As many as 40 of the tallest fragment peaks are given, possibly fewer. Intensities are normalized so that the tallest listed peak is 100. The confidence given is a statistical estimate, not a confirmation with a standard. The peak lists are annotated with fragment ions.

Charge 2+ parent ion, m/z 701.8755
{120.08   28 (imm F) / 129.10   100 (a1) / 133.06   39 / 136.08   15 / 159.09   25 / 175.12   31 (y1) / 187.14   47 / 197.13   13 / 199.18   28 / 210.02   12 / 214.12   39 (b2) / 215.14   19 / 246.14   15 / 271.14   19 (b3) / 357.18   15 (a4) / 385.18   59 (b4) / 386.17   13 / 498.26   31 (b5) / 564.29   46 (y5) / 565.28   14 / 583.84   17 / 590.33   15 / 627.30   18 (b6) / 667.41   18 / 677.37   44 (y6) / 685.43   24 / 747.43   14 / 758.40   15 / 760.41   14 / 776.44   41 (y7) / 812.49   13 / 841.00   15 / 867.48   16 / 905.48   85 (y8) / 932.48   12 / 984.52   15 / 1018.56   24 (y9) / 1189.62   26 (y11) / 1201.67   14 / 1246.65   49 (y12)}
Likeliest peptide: [+57.0215]-VGGNIEVLGFNAR
Reliability: 90%
PTMs: carbamidomethylation on the N-terminus
Elemental formula: C61H99N19O19
Error: -0.0 ppm
Matched intensity: 59%
Backbone bonds with an ion: 9 of 12
Stretches of unproven order: G9-A12

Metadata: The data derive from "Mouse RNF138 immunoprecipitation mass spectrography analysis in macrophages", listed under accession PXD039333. Origin (species): Mus musculus. Experimental condition: strain: RAW264.7; material: macrophage cells; extract: co-immunoprecipitate, in-gel tryptic digest. Proteins were digested with trypsin. Instrument used: Q Exactive HF. Fragmentation used: HCD.